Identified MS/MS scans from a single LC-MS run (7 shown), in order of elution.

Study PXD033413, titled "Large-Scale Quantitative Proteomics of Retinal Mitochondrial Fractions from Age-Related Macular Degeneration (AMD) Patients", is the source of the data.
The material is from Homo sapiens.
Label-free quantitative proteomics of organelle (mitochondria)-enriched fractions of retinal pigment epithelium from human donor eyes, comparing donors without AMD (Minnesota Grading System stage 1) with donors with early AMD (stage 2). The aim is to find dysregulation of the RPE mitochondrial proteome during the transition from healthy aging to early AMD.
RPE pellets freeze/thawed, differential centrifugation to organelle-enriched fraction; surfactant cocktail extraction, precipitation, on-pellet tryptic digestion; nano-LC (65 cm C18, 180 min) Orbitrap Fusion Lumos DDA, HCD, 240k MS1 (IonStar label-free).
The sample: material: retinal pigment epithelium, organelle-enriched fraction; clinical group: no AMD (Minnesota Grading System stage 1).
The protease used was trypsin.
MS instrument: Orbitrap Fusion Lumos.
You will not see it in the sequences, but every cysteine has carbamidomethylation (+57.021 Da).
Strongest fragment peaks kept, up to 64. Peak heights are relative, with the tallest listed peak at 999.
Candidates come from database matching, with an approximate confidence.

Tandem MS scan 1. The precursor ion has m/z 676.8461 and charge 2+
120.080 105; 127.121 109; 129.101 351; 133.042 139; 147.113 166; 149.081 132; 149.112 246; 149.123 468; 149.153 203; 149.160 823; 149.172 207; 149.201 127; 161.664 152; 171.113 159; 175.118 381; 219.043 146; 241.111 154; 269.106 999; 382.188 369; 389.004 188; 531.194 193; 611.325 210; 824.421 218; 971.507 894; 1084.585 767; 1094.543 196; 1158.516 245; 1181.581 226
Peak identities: Imm-F 120.080 | y1 175.118 | a2 241.111 | b2 269.106 | b3 382.188 | y10++ 611.325 | y8 971.507 | y9 1084.585
Call: MHLFQEAIAHR (prob. 90%)

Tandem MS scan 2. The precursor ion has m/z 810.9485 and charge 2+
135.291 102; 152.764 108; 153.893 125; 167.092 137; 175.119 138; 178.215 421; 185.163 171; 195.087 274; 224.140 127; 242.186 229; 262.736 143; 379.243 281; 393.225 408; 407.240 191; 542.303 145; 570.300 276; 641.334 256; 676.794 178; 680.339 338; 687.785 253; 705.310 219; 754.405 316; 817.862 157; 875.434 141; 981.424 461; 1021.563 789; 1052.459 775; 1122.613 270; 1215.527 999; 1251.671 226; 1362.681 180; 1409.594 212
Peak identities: b2 242.186 | y3-H2O 379.243 | y5 641.334 | y6 754.405 | y9 1021.563 | y10 1122.613 | y11 1251.671 | y12-NH3 1362.681
Call: LKQETPAVLEDLHK (prob. 90%)
Likely also present: VIGHYAGEDATDAFR, charge 2, m/z 811.38; its peaks: y1 175.119 | y3 393.225 | b4 407.240 | b5 570.300 | y6 680.339 | y9 981.424 | y10 1052.459 | y11 1215.527

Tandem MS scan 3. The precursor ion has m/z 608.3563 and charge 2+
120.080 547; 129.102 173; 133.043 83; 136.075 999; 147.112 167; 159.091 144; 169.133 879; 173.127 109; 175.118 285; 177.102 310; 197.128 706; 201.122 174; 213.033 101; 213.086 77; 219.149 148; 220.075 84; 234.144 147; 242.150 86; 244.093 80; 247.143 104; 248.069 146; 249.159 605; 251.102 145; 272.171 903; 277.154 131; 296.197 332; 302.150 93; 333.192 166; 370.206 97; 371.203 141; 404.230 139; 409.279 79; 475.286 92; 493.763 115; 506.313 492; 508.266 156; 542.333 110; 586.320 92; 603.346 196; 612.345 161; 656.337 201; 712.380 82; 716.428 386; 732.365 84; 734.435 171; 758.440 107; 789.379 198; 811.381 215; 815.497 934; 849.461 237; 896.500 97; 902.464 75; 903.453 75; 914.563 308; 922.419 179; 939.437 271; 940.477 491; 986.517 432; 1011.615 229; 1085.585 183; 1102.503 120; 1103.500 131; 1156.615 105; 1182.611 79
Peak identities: Imm-F 120.080 | y1-H2O 129.102 | y1 147.112 | a2 177.102 | y2 234.144 | internal PVV 296.197 | b3 302.150 | internal LQQ 370.206 | internal PVVL 409.279 | y4 475.286 | y9++ 506.313 | y5-NH3 586.320 | y5 603.346 | y6 716.428 | y7 815.497 | y8 914.563 | y9 1011.615
Call: GFPVVLQQISK (prob. 99%)
Likely also present: SCSSSCAVHDLIFWR, charge 3, m/z 608.94; its peaks: y1 175.118 | b2 248.069 | y3 508.266 | y5 734.435 | y6 849.461 | y7 986.517 | y8 1085.585 | y9 1156.615

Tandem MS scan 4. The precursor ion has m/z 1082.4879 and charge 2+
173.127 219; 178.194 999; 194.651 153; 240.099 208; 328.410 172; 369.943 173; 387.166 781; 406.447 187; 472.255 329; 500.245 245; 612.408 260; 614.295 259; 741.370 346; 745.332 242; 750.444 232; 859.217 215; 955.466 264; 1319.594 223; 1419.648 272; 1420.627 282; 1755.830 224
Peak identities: b2 240.099 | b3 387.166 | a4 472.255 | b4 500.245 | b5 614.295 | b6 745.332 | y8 955.466 | y12 1419.648
Call: (pyro)-QQFLNMTTFDHQNSENVK (prob. 90%)

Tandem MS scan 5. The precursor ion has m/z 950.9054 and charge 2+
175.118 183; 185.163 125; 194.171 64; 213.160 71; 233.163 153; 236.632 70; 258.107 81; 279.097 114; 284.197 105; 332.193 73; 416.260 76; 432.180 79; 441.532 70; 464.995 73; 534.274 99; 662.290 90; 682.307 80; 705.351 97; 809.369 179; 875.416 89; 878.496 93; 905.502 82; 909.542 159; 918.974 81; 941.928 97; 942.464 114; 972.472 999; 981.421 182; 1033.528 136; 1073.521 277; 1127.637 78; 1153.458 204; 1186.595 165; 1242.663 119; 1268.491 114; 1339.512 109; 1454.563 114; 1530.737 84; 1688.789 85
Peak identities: b3 284.197 | y6 662.290 | y7 809.369 | y9 981.421 | y11 1153.458 | y12 1268.491 | y13 1339.512 | y14 1454.563
Call: LGIYDADGDGDFDVDDAK (prob. 90%)

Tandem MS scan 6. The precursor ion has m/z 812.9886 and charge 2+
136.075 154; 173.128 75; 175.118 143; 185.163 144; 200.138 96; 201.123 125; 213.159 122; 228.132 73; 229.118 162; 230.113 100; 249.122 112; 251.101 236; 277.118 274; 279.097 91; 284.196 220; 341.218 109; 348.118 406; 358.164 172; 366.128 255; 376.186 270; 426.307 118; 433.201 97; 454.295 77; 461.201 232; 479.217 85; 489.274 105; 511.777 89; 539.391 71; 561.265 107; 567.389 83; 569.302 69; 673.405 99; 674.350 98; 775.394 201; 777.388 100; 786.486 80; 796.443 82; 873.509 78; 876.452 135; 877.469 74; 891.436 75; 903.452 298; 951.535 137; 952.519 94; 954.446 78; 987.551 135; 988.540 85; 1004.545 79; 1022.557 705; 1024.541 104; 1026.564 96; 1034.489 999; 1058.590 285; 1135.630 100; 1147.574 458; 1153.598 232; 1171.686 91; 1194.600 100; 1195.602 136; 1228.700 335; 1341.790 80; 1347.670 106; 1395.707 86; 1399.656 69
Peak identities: b3 284.196 | a5 426.307 | b5 454.295 | y4 489.274 | a6 539.391 | b6 567.389 | y6 673.405 | y7 786.486 | y8 873.509 | y9 987.551 | y10 1058.590 | y11 1171.686 | y12 1228.700 | y13 1341.790
Call: LGLLGLANSLAIEGRK (prob. 99%)
Likely also present: DYSLIMQTLQEER, charge 2, m/z 813.39; its peaks: y1 175.118 | b2 279.097 | b3 366.128 | y3 433.201 | y4 561.265 | y5 674.350 | y6 775.394 | y7 903.452 | y8 1034.489 | y9 1147.574

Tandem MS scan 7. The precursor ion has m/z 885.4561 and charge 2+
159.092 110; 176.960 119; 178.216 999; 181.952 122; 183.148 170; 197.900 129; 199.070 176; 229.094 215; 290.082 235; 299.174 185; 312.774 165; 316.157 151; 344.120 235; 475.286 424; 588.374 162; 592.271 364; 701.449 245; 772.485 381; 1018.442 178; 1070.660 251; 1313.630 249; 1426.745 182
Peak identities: y5 475.286 | y6 588.374 | y7 701.449 | y8 772.485 | y11 1070.660
Call: (pyro)-QGICEENAIALLSAAVK (prob. 90%)